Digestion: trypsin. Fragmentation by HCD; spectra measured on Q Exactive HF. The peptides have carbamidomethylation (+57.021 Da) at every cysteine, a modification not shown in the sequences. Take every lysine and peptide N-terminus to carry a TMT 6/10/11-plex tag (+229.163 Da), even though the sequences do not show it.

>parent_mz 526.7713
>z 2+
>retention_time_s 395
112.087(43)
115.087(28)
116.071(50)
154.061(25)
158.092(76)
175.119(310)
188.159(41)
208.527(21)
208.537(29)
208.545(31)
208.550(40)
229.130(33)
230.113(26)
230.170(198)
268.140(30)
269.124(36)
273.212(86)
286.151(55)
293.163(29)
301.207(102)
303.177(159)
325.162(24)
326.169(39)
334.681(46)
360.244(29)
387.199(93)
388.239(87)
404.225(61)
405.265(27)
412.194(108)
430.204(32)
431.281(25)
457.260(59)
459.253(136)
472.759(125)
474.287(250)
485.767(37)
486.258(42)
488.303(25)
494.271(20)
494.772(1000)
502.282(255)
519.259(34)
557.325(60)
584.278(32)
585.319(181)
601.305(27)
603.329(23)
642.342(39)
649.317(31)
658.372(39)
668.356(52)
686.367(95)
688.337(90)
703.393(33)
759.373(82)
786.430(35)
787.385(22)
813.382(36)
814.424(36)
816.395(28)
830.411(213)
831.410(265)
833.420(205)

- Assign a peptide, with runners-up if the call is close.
  ASNM[+15.9949]TQR
Probability correct: 0.99

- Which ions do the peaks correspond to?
  prec-CH4SO++ 494.772
y1+ 175.119
b3+ 502.282
a3+ 474.287
tag ion 230.170
b4-CH4SO+ 585.319
y2+ 303.177
b1+ 301.207
b5-CH4SO+ 686.367
y3-NH3+ 387.199
y6-CH4SO+ 688.337
b2+ 388.239
a1+ 273.212
y1-NH3+ 158.092
y3+ 404.225
y2-NH3+ 286.151
immonium R-NH3 112.087
b6-CH4SO+ 814.424
b4+ 649.317
a2+ 360.244
y5-CH4SO+ 601.305